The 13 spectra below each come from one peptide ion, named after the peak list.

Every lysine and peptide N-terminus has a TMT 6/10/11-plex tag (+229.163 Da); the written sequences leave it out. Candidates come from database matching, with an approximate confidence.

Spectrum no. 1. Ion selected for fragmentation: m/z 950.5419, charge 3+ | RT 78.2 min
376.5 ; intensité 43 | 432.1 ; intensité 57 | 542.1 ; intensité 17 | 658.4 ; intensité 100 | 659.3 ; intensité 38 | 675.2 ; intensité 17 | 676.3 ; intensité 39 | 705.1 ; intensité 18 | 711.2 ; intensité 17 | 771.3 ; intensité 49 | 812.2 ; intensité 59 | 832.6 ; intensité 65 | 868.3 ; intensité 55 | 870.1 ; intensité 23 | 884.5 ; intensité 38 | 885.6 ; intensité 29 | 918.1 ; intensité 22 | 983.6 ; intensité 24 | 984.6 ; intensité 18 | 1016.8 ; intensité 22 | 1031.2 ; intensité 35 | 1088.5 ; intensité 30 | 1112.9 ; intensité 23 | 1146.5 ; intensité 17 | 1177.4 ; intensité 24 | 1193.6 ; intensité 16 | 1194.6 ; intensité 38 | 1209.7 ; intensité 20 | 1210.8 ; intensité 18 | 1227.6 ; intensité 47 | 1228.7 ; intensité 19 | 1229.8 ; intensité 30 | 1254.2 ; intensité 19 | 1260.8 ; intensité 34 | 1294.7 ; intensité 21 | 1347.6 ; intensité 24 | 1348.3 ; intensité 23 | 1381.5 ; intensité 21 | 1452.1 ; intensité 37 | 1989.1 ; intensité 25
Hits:
- TVLDLIVEDLQSTSEDKEK (secure, 99%)
Precursor mass error: +5.2 ppm
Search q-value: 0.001
Fragment annotation:
376.5 y1
432.1 y3²⁺
1193.6 y6
1294.7 y7
1381.5 y8
812.2 y10²⁺
542.1 y10³⁺
658.4 b4
771.3 b5
884.5 b6
1112.9 b8
1227.6 b9
1031.2 y14-H2O²⁺
1209.7 b9-H2O
983.6 b7 or y13²⁺
1088.5 y5-H2O or y15-NH3²⁺
659.3 b4 13C
1228.7 b9 13C

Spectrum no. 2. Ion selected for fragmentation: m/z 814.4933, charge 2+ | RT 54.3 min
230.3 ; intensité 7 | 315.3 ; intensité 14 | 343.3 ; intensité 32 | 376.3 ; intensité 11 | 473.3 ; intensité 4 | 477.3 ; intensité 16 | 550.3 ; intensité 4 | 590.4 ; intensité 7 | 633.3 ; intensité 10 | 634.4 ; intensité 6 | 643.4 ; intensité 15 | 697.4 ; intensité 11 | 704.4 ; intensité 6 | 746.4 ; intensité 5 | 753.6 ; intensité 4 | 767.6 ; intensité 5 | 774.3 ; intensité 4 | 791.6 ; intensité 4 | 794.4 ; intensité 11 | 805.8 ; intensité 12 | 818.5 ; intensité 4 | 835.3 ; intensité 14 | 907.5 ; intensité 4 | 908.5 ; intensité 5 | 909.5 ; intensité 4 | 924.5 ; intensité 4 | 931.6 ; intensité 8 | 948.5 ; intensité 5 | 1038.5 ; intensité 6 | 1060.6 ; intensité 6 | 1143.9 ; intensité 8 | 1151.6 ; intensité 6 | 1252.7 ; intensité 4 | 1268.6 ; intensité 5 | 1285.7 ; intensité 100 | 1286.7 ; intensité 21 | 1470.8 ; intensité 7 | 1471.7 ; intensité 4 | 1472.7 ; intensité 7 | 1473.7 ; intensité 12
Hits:
- IPQELNNITK (secure, 99%)
Precursor mass error: +0.6 ppm
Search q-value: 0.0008
Fragment annotation:
376.3 y1
477.3 y2
590.4 y3
704.4 y4
818.5 y5
931.6 y6
1060.6 y7
1285.7 y9
643.4 y9²⁺
343.3 b1
697.4 b4
924.5 b6
1038.5 b7
1151.6 b8
1252.7 b9
1268.6 y9-NH3
550.3 b3-H2O
907.5 b6-NH3
315.3 a1
1286.7 y9 13C

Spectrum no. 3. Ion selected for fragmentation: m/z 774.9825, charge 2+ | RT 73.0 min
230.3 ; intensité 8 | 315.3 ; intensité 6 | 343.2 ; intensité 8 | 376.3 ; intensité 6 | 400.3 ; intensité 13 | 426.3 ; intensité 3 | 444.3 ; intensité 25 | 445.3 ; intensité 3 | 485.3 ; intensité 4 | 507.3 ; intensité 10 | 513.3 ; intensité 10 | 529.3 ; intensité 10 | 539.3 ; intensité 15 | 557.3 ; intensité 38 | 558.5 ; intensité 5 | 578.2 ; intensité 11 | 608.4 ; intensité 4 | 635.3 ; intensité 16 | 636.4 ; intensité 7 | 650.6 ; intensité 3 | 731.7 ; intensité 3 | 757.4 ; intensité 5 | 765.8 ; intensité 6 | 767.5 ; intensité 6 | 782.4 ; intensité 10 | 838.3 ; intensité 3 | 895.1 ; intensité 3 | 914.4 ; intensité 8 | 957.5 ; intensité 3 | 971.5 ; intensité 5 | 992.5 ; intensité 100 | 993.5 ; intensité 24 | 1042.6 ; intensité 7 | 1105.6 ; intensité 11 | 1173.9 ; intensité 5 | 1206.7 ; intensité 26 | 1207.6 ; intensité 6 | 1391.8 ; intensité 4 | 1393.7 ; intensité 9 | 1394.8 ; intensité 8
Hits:
- LTLPLFGAMK (secure, 99%)
Precursor mass error: -0.7 ppm
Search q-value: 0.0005
Fragment annotation:
376.3 y1
507.3 y2
578.2 y3
635.3 y4
782.4 y5
992.5 y7
1105.6 y8
1206.7 y9
343.2 b1
444.3 b2
557.3 b3
767.5 b5
914.4 b6
971.5 b7
1042.6 b8
426.3 b2-H2O
539.3 b3-H2O
315.3 a1
529.3 a3
445.3 b2 13C
558.5 b3 13C
993.5 y7 13C
1207.6 y9 13C

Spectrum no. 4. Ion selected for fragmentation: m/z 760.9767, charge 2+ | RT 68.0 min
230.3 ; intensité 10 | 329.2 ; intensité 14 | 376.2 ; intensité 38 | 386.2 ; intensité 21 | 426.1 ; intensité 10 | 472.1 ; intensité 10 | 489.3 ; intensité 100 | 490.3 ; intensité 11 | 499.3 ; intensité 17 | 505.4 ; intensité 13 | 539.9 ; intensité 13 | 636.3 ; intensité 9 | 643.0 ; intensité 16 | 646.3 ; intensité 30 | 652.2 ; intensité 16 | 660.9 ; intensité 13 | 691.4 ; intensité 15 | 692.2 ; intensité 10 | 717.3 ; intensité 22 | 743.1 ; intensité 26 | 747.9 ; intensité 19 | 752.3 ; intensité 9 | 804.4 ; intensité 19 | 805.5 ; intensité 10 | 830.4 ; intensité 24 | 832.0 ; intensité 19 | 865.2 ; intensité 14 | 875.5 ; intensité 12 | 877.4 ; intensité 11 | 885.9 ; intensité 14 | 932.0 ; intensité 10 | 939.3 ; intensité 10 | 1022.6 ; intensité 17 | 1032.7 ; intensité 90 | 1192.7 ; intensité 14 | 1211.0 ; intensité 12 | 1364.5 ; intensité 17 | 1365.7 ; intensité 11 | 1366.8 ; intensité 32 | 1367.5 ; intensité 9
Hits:
- VGLFALSDIK (secure, 99%)
Precursor mass error: +0.6 ppm
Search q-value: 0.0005
Fragment annotation:
376.2 y1
489.3 y2
691.4 y4
804.4 y5
875.5 y6
1022.6 y7
1192.7 y9
329.2 b1
386.2 b2
499.3 b3
646.3 b4
717.3 b5
830.4 b6
1032.7 b8
490.3 y2 13C
805.5 y5 13C

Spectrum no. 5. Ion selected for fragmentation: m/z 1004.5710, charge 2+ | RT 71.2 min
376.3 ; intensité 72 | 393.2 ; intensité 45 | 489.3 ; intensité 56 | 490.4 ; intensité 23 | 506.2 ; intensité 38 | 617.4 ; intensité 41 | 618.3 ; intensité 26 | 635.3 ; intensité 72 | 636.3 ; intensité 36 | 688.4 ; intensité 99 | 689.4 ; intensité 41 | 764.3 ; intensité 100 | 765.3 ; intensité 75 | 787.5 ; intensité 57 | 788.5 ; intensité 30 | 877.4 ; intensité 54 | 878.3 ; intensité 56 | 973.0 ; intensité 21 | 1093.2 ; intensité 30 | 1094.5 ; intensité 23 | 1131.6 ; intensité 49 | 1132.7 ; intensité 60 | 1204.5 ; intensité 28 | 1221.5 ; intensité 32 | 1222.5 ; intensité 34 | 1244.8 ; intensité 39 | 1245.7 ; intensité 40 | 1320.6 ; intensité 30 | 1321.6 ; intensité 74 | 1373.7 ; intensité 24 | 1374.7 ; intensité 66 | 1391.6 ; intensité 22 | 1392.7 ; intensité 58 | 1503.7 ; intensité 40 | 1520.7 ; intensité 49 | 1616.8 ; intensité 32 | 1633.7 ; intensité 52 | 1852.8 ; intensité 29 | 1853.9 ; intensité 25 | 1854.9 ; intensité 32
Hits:
- YIEELESQVAQLK (secure, 99%)
Precursor mass error: -1.0 ppm
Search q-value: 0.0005
Fragment annotation:
376.3 y1
489.3 y2
617.4 y3
688.4 y4
787.5 y5
1131.6 y8
1244.8 y9
1373.7 y10
393.2 b1
506.2 b2
635.3 b3
764.3 b4
877.4 b5
1221.5 b8
1320.6 b9
1391.6 b10
1204.5 b8-NH3
1374.7 b10-NH3
490.4 y2 13C
636.3 b3 13C
689.4 y4 13C
788.5 y5 13C

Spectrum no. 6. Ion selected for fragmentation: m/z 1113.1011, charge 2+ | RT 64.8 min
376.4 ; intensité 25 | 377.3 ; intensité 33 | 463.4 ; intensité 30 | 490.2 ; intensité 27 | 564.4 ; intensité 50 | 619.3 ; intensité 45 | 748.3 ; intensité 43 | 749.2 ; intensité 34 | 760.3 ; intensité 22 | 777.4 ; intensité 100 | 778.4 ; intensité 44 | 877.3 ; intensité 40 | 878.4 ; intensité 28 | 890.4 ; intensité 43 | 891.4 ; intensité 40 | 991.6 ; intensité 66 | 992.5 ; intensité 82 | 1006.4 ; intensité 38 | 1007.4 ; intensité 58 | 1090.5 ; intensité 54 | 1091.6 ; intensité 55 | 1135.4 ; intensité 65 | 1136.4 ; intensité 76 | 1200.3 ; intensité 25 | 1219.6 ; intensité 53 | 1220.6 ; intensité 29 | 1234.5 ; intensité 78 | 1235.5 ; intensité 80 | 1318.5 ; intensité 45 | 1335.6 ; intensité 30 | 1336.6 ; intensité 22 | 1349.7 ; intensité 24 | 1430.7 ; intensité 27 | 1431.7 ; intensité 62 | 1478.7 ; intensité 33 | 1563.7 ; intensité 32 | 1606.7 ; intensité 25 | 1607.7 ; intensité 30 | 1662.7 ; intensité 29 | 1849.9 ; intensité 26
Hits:
- FLEEEEEVTINVTSK (secure, 99%)
Precursor mass error: -0.2 ppm
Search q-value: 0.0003
Fragment annotation:
463.4 y2
564.4 y3
777.4 y5
890.4 y6
991.6 y7
1090.5 y8
1219.6 y9
1606.7 y12
377.3 b1
490.2 b2
619.3 b3
748.3 b4
877.3 b5
1006.4 b6
1135.4 b7
1234.5 b8
1335.6 b9
1849.9 b14
760.3 y5-NH3
1430.7 b10-H2O
778.4 y5 13C
878.4 b5 13C
1220.6 y9 13C
1336.6 b9 13C
1607.7 y12 13C

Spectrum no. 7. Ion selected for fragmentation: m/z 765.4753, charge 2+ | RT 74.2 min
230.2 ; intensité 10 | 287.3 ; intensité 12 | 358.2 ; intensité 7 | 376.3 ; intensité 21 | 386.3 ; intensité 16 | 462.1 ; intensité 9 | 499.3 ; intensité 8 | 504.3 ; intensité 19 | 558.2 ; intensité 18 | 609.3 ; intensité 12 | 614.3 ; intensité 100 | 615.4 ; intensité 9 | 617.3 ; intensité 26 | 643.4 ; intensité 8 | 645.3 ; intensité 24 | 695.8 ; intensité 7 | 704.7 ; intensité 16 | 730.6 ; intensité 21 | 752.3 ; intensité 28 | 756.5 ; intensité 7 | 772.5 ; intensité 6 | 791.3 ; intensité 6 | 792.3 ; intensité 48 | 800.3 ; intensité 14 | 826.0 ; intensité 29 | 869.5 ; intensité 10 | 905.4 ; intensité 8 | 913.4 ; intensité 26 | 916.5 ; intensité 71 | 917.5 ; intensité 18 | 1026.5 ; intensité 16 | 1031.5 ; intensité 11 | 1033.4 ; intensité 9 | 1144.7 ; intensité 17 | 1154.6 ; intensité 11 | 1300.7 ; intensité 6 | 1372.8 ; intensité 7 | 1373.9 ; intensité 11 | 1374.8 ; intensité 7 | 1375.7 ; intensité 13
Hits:
- GVLDWLIQK (secure, 99%)
Precursor mass error: -1.5 ppm
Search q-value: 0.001
Fragment annotation:
376.3 y1
504.3 y2
617.3 y3
730.6 y4
916.5 y5
1031.5 y6
1144.7 y7
287.3 b1
386.3 b2
499.3 b3
614.3 b4
800.3 b5
913.4 b6
1026.5 b7
1154.6 b8
772.5 a5
756.5 precursor-H2O²⁺
615.4 b4 13C
917.5 y5 13C

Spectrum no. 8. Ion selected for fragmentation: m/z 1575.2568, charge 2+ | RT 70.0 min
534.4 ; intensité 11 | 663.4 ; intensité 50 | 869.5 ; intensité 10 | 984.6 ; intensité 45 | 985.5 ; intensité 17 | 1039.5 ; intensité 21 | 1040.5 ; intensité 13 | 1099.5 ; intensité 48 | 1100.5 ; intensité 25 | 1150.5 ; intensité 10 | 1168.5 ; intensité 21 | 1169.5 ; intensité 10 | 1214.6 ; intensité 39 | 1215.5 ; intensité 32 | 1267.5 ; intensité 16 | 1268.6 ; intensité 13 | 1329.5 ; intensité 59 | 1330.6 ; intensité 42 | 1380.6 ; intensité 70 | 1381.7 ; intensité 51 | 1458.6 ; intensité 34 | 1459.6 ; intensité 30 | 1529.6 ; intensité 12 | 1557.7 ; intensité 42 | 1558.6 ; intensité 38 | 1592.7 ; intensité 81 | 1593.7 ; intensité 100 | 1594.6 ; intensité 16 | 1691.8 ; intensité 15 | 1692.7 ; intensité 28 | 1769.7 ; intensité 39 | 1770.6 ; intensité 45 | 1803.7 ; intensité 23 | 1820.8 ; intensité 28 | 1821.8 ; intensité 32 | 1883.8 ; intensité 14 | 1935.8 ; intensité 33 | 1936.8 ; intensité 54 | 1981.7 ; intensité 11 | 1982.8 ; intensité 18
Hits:
- APLATGEDDDDEVPDLVENFDEASK (secure, 99%)
Precursor mass error: +0.4 ppm
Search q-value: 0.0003
Fragment annotation:
534.4 y3
663.4 y4
1039.5 y7
1168.5 y8
1267.5 y9
1380.6 y10
1592.7 y12
1691.8 y13
1820.8 y14
1935.8 y15
869.5 b7
984.6 b8
1099.5 b9
1214.6 b10
1329.5 b11
1458.6 b12
1557.7 b13
1769.7 b15
1981.7 b17
1150.5 y8-H2O
1529.6 a13
985.5 b8 13C
1040.5 y7 13C
1100.5 b9 13C
1169.5 y8 13C
1215.5 b10 13C
1268.6 y9 13C
1330.6 b11 13C
1381.7 y10 13C
1459.6 b12 13C
1558.6 b13 13C
1593.7 y12 13C
1770.6 b15 13C
1821.8 y14 13C

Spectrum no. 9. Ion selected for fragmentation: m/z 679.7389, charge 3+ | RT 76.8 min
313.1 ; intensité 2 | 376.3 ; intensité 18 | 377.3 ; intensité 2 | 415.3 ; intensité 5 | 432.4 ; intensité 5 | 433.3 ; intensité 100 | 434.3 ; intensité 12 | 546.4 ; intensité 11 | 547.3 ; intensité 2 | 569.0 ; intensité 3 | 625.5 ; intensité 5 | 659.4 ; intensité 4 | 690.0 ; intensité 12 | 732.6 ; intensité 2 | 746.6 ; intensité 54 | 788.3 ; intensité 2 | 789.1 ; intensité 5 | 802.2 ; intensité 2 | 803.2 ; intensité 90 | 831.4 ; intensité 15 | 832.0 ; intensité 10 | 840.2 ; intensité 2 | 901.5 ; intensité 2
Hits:
- DEDHIALIIELLGK (probable, 90%)
Precursor mass error: +1.2 ppm
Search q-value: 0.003
Fragment annotation:
376.3 y1
433.3 y2
546.4 y3
659.4 y4
569.0 b8²⁺
625.5 b9²⁺
690.0 b10²⁺
746.6 b11²⁺
803.2 b12²⁺
831.4 b13²⁺
415.3 y2-H2O
377.3 y1 13C
434.3 y2 13C
547.3 y3 13C

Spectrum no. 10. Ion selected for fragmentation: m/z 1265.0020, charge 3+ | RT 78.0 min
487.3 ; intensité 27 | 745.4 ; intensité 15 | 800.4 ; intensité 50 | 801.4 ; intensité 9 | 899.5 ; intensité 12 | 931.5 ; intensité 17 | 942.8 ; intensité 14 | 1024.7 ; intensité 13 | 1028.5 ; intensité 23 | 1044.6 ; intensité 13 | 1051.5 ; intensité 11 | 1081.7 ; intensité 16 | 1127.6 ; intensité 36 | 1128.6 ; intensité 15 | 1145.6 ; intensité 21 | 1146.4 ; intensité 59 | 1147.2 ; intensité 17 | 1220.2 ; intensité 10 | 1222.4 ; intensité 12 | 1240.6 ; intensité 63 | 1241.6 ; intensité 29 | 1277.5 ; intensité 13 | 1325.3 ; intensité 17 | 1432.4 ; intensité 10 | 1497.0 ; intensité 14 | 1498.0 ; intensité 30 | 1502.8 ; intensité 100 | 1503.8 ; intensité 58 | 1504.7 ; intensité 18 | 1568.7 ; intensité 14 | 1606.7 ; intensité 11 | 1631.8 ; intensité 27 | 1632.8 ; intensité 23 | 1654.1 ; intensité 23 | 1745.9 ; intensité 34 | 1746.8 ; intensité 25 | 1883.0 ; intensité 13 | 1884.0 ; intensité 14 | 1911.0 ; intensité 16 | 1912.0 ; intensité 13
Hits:
- GSIPTDVEVLPTETEIHNEPFLTLWLTQVER (probable, 90%)
Precursor mass error: +0.5 ppm
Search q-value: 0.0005
Fragment annotation:
745.4 y6
931.5 y7
1044.6 y8
1145.6 y9
1502.8 y12
1745.9 y14
1883.0 y15
1277.5 y21²⁺
1654.1 y28²⁺
487.3 b3
800.4 b6
1028.5 b8
1127.6 b9
1240.6 b10
1911.0 b16
1024.7 b17²⁺
1081.7 b18²⁺
1146.4 b19²⁺
899.5 b7 or b15²⁺
1631.8 b27²⁺ or y13
801.4 b6 13C
1503.8 y12 13C
1746.8 y14 13C
1884.0 y15 13C
1912.0 b16 13C

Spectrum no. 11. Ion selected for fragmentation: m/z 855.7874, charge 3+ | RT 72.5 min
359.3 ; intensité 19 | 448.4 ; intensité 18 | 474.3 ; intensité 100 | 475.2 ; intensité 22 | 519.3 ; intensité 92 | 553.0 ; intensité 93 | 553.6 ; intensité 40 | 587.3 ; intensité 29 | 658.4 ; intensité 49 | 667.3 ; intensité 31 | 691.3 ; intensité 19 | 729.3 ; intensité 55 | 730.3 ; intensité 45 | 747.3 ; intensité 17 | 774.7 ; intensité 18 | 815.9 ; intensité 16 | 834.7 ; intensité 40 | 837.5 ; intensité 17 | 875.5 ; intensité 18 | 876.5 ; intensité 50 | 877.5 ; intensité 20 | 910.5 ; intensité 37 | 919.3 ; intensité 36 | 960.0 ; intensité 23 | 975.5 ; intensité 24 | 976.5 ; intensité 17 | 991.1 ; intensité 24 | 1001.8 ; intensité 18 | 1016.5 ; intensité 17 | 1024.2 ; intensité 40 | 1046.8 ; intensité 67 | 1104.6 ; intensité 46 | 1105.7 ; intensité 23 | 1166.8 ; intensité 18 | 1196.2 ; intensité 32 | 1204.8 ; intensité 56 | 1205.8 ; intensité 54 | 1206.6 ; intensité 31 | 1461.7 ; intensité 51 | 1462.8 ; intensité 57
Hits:
- EDLAAFVEELDKVESQER (secure, 99%)
Precursor mass error: +1.1 ppm
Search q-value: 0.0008
Fragment annotation:
519.3 y4
747.3 y6
667.3 y9²⁺
919.3 y13²⁺
1046.8 y16²⁺
359.3 b1
474.3 b2
587.3 b3
658.4 b4
729.3 b5
876.5 b6
975.5 b7
910.5 b12²⁺
960.0 b13²⁺
1024.2 b14²⁺
1196.2 b17²⁺
553.0 y7²⁺ or b8²⁺
1104.6 y7 or b8
1461.7 b11 or y10
475.2 b2 13C
877.5 b6 13C
976.5 b7 13C

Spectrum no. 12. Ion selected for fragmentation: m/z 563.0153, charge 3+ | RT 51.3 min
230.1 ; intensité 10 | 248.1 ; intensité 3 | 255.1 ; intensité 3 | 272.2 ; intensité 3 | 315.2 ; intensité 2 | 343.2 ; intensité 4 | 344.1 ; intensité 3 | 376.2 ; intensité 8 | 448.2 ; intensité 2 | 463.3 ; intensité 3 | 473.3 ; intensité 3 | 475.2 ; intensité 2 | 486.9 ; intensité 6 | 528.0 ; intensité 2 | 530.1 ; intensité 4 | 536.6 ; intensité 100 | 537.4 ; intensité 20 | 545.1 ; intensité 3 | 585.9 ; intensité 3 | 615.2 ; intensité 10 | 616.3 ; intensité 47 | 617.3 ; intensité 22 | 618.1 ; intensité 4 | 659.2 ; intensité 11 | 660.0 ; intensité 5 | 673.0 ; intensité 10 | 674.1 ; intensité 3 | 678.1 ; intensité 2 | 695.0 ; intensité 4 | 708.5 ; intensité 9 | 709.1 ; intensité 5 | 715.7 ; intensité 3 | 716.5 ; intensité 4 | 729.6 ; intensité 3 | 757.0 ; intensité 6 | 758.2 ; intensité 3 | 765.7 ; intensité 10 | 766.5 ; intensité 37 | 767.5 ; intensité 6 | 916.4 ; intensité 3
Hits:
- LSADVKPFVPR (secure, 99%)
Precursor mass error: +0.4 ppm
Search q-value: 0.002
Fragment annotation:
272.2 y2
615.2 y5
486.9 y6²⁺
673.0 y10²⁺
343.2 b1
616.3 b4
659.2 b8²⁺
708.5 b9²⁺
757.0 b10²⁺
255.1 y2-NH3
315.2 a1
473.3 a3
536.6 y7²⁺ or b6²⁺
617.3 b4 13C

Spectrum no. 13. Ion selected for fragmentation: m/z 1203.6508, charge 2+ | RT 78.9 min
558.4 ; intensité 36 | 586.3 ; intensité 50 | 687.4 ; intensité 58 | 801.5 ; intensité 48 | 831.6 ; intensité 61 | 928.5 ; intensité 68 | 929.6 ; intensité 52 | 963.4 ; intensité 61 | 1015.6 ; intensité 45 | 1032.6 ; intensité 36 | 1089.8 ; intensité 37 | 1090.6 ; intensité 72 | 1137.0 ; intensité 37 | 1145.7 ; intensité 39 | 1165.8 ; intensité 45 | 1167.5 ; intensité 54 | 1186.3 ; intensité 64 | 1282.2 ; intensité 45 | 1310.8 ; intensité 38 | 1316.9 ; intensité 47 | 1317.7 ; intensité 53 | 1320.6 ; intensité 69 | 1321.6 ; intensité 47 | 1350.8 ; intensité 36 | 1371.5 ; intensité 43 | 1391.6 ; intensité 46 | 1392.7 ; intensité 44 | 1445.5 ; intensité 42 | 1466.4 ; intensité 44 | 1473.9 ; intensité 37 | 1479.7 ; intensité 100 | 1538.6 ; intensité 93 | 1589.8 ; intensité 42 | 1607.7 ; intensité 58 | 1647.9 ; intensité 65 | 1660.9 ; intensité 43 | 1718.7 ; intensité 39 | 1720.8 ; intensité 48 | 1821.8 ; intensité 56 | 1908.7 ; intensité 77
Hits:
- GLVSTLQSATEQMAATVAGSVR (probable, 90%)
Precursor mass error: +3.5 ppm
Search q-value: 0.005
Fragment annotation:
831.6 y9
1090.6 y11
1320.6 y13
1391.6 y14
586.3 b4
687.4 b5
928.5 b7
1015.6 b8
1316.9 b11
929.6 b7 13C
1321.6 y13 13C
1392.7 y14 13C

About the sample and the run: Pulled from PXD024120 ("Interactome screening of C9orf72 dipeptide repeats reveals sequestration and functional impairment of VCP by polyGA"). Material from Homo sapiens was analysed. Conditions of this sample: strain: HEK293T; material: cells; extract: streptavidin pull-down of biotinylated proteins; mixed conditions: BioID2 alone, BioID2-polyGP, -polyGA, -polyPA, -polyGR, -polyPR, pools. Cleaved with trypsin. Mass spectrometer Orbitrap Fusion Lumos, fragmentation CID. MS2 resolution: low (0.5 m/z tolerance).